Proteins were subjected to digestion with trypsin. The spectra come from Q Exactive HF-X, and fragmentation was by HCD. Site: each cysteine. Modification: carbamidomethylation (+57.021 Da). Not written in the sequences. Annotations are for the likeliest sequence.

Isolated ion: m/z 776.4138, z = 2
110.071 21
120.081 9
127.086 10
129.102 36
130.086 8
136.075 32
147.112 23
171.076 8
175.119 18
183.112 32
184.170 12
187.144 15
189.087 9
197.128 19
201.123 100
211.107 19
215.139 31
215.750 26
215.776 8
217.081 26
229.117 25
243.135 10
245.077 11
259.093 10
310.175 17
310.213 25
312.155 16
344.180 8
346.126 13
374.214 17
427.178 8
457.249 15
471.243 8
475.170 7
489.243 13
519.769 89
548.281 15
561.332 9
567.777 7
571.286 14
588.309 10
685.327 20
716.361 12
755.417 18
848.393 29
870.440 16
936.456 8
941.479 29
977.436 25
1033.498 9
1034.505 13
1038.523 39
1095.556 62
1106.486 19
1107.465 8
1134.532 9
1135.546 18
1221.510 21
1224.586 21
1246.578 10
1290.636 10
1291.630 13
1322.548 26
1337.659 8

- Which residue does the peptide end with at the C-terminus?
  It is arginine (R).

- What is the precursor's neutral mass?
  Mass (neutral) 1550.813 Da, computed as (m/z − 1.00728) × 2.

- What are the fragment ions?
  {"175.119": "y1", "374.214": "y3", "489.243": "y4", "588.309": "y5", "716.361": "y6", "941.479": "y8", "471.243": "y8²⁺", "1038.523": "y9", "519.769": "y9²⁺", "1095.556": "y10", "548.281": "y10²⁺", "1224.586": "y11", "1337.659": "y12", "215.139": "b2", "571.286": "y5-NH3", "197.128": "b2-H2O", "310.213": "b3-H2O", "187.144": "a2", "344.180": "int. TLE"}

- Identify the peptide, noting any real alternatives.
  - ITLEGPPQQVDQAR: 0.99
Apparently also in the isolation window: KYSQGNVSAVGVTYDGHTALTR (3+, m/z 775.39): y5 561.332, y7 755.417, y8 870.440, y9 1033.498, y12 1290.636